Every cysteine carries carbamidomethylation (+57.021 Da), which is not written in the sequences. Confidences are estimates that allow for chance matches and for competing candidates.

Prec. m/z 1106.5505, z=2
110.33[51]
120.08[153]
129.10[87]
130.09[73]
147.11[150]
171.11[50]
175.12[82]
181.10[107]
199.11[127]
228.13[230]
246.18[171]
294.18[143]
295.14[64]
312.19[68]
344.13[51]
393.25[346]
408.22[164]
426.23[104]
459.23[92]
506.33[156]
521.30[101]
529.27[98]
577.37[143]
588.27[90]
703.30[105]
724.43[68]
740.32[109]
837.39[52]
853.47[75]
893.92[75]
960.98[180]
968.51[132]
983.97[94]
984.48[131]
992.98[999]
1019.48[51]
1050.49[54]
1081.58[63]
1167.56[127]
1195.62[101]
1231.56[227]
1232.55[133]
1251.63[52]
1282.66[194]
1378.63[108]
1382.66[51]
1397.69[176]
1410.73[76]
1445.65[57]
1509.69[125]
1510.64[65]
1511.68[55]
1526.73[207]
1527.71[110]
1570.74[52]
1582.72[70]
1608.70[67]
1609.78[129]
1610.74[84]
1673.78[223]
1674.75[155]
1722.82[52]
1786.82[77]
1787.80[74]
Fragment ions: 147.11: y1 +K; 246.18: y2 +V; 393.25: y3 +F; 506.33: y4 +L; 577.37: y5 +A; 724.43: y6 +F; 853.47: y7 +E; 968.51: y8 +D; 1081.58: y9 +L; 1195.62: y10 +N; 1282.66: y11 +S; 1397.69: y12 +D; 1526.73: y13 +E; 1673.78: y14 +M[+15.9949]; 837.39: y14++; 893.92: y15++ +L; 992.98: y17++ +PT; 228.13: b2 +LN; 426.23: b4 +PT; 129.10: y1-H2O; 130.09: y1-NH3; 1509.69: y13-NH3; 960.98: y17-CH4SO++; 983.97: y17-H2O++; 984.48: y17-NH3++; 408.22: b4-H2O; 521.30: b5-H2O; 171.11: PT-CO internal; 181.10: PT-H2O internal; 199.11: PT internal; 294.18: PTL-H2O internal; 312.19: PTL internal; 459.23: PTLM[+15.9949] internal; 588.27: PTLM[+15.9949]E internal; 120.08: Imm-F
Ranked matches: {"LNPTLM[+15.9949]EDSNLDEFALFVK": 0.99}
Mass error: +4.3 ppm | Cleavages seen: 16 of 18 | Observed mass: 2211.086 Da | Stretches of unproven order: L1-N2, P3-T4

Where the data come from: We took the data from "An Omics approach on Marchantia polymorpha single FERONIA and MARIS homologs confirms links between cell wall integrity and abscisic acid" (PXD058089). The analysed material came from Marchantia polymorpha. Digestion of the proteins employed trypsin. Recorded with HCD fragmentation (instrument: Q Exactive Plus).